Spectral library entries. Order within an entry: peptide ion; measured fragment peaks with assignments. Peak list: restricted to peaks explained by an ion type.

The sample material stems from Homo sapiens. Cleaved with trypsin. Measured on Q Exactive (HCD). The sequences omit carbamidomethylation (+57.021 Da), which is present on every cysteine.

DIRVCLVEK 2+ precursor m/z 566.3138
102.055  214 imm(E)
129.102  839 y(1)-H2O
130.086  481 y(1)-NH3
147.113  678 y(1)
201.123  269 a(2)
229.118  96 b(2)
258.145  632 y(2)-H2O
276.155  391 y(2)
322.663  200 b(5)^2+
375.224  103 y(3)
379.204  94 b(6)^2+
385.219  69 b(3)
508.799  824 y(8)^2+
557.804  73 precursor-NH3^2+
644.317  464 b(5)
729.406  344 a(6)
747.406  75 y(6)
757.401  1000 b(6)
828.475  605 a(7)
856.469  861 b(7)
886.478  75 y(7)-NH3
957.517  336 a(8)
985.512  652 b(8)
Probability: 99%

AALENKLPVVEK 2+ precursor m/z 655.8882
102.055  91 imm(E)
115.087  173 a(2)
129.102  417 y(1)-H2O
130.086  212 y(1)-NH3
143.081  228 b(2)
147.113  427 y(1)
185.128  53 internal AL
197.129  95 internal PV
211.144  119 internal LP
215.139  78 internal LE-CO
229.118  54 internal VE
243.133  158 internal LE
243.145  113 internal NK
256.165  283 b(3)
258.145  414 y(2)-H2O
276.155  421 y(2)
296.196  104 internal PVV
357.177  66 internal LEN
357.212  55 y(3)-H2O
375.223  352 y(3)
385.208  94 b(4)
419.245  74 b(8)^2+
425.239  111 internal PVVE
463.787  85 y(8)^2+
474.291  57 y(4)
485.271  98 internal LENK
499.250  79 b(5)
519.302  111 y(9)-H2O^2+
528.308  87 y(9)^2+
553.333  72 y(5)-H2O
571.344  1000 y(5)
584.850  323 y(10)^2+
610.316  61 b(6)-NH3
620.368  173 y(11)^2+
627.345  113 b(6)
647.374  117 precursor-NH3^2+
666.419  59 y(6)-H2O
684.428  434 y(6)
722.417  125 b(7)-H2O
723.406  103 b(7)-NH3
740.429  495 b(7)
812.523  240 y(7)
909.539  57 y(8)-NH3
926.565  473 y(8)
936.550  222 b(9)
1035.618  137 b(10)
1037.597  80 y(9)-H2O
1055.608  356 y(9)
1164.661  50 b(11)
1168.691  120 y(10)
Probability: 99%

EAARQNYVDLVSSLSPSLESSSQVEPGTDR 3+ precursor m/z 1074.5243
136.076  45 imm(Y)
175.119  87 y(1)
185.092  32 internal SP
201.123  46 internal SL
288.155  31 internal SSL
375.187  47 internal SSLS
427.218  68 internal PSLE
448.213  28 y(4)
514.251  65 internal PSLES
524.245  255 b(9)^2+
545.267  1000 y(5)
572.275  48 b(10)-NH3^2+
580.788  287 b(10)^2+
630.322  165 b(11)^2+
656.297  40 y(6)-H2O
664.833  53 b(12)-H2O^2+
670.327  30 b(6)
673.837  40 b(12)^2+
674.308  323 y(6)
708.349  41 b(13)-H2O^2+
773.377  150 y(7)
785.868  27 y(15)-H2O^2+
794.875  159 y(15)^2+
816.370  39 b(7)-NH3
817.414  47 b(15)^2+
833.389  68 b(7)
838.393  34 y(16)^2+
901.436  78 y(8)
915.438  49 b(8)-NH3
932.457  148 b(8)
988.466  134 y(9)
1029.467  28 b(9)-H2O
1047.484  274 b(9)
1160.568  218 b(10)
1162.532  255 y(11)
1231.641  41 a(11)
1259.635  279 b(11)
1291.574  197 y(12)
1328.658  40 b(12)-H2O
1346.668  88 b(12)
1404.658  60 y(13)
1415.688  59 b(13)-H2O
1433.703  60 b(13)
1491.691  64 y(14)
1546.784  168 b(14)
1570.730  42 y(15)-H2O
1588.744  555 y(15)
1605.829  29 a(15)
1615.804  55 b(15)-H2O
1633.816  267 b(15)
1675.777  221 y(16)
1962.927  33 y(19)
Probability: 99%

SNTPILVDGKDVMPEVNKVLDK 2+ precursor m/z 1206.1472
129.102  238 y(1)-H2O
147.113  132 y(1)
183.149  132 internal PI-CO
202.082  175 b(2)
211.144  153 internal PI
303.130  243 b(3)
324.228  236 internal PIL
375.223  178 y(3)
423.295  125 internal PILV
474.292  217 y(4)
495.255  160 b(5)-H2O
513.266  253 b(5)
538.322  210 internal PILVD
602.383  135 y(5)
608.339  309 b(6)-H2O
626.350  196 b(6)
707.407  252 b(7)-H2O
708.395  176 b(7)-NH3
716.429  219 y(6)
725.418  205 b(7)
840.441  131 b(8)
950.013  232 y(17)^2+
1019.036  316 b(19)^2+
1041.592  1000 y(9)
1055.083  938 y(19)^2+
1105.610  207 y(20)^2+
1133.092  561 b(21)^2+
1140.588  212 b(11)
1172.634  374 y(10)
1197.142  484 precursor-H2O^2+
1239.657  304 b(12)
1271.702  261 y(11)
1370.699  462 b(13)
1386.730  422 y(12)
1571.846  587 y(14)
1686.872  713 y(15)
1785.935  347 y(16)
1899.020  165 y(17)
Probability: 99%

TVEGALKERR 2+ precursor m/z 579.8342
112.087  100 imm(R-NH3)
157.108  52 y(1)-H2O
173.128  1000 a(2)
175.119  611 y(1)
201.123  392 b(2)
258.108  49 internal EGA
313.208  69 y(2)-H2O
314.193  54 y(2)-NH3
330.165  41 b(3)
331.220  417 y(2)
351.224  45 y(5)^2+
406.740  102 y(7)-NH3^2+
415.253  766 y(7)^2+
440.213  85 b(5)-H2O
443.235  63 y(3)-NH3
458.224  62 b(5)
460.262  56 y(3)
470.768  55 y(8)-H2O^2+
471.262  228 y(8)-NH3^2+
479.775  375 y(8)^2+
520.794  55 y(9)-NH3^2+
529.308  158 y(9)^2+
553.300  55 b(6)-H2O
570.827  291 precursor-H2O^2+
571.321  839 precursor-NH3^2+
588.357  77 y(4)
684.413  67 y(5)-NH3
701.438  79 y(5)
810.434  61 b(8)-H2O
812.472  177 y(7)-NH3
828.445  245 b(8)
940.529  72 y(8)-H2O
941.515  400 y(8)-NH3
956.548  40 a(9)
958.540  279 y(8)
984.547  270 b(9)
Probability: 99%

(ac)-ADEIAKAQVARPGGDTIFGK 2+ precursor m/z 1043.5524
102.055  65 imm(E)
120.081  73 imm(F)
129.102  292 y(1)-H2O
130.086  56 y(1)-NH3
147.112  101 y(1)
200.139  100 internal AK
204.134  151 y(2)
229.082  176 b(2)
245.077  401 internal DE
330.129  74 a(3)
351.202  369 y(3)
358.124  1000 b(3)
443.215  121 a(4)
471.208  702 b(4)
542.244  251 b(5)
565.333  247 y(5)
708.878  52 y(14)^2+
723.367  117 b(7)-H2O
741.374  202 b(7)
761.389  68 b(15)^2+
772.930  259 y(15)^2+
808.448  284 y(16)^2+
811.909  96 b(16)^2+
864.989  124 y(17)^2+
868.446  127 b(17)^2+
869.442  159 b(8)
873.449  52 y(9)-H2O
891.455  519 y(9)
929.510  200 y(18)^2+
941.989  127 b(18)^2+
968.505  65 b(9)
970.493  70 b(19)^2+
1021.531  52 b(10)-H2O
1034.543  198 precursor-H2O^2+
1035.040  381 precursor-NH3^2+
1039.547  52 b(10)
1047.558  199 y(10)
1118.595  359 y(11)
1195.644  573 b(11)
1217.662  237 y(12)
1328.701  92 y(13)-NH3
1345.720  394 y(13)
1416.758  844 y(14)
1521.766  228 b(15)
1544.852  319 y(15)
1615.889  374 y(16)
1735.893  96 b(17)
Probability: 99%